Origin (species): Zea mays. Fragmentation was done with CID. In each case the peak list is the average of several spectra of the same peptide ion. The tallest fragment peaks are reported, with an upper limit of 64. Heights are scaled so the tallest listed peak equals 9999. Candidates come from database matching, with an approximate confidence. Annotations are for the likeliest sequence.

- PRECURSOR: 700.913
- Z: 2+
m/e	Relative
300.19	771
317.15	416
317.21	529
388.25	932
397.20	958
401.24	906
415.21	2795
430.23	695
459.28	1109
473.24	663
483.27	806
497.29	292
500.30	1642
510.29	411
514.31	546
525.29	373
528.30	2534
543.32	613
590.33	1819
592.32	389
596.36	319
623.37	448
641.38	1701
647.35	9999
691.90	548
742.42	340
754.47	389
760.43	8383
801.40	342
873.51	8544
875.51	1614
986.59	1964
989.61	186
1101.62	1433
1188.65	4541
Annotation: b(3) (300.19); y(4) (388.25); b(4)-H2O (397.20); b(4) (415.21); y(5) (459.28); a(5) (500.30); b(5)-H2O (510.29); b(5) (528.30); y(6) (590.33); b(6)-H2O (623.37); b(6) (641.38); y(7) (647.35); precursor-H2O++ (691.90); b(7) (754.47); y(8) (760.43); y(9) (873.51); y(10) (986.59); y(11) (1101.62); y(12) (1188.65)
Candidate: VLSDILLGMAAGLK
Probability: 0.99
Other possibilities: none in contention
Modifications: none; Chemical formula: C63H113N15O18S; Explained intensity: 85%; Stretches of unproven order: V1-L2, A11-K14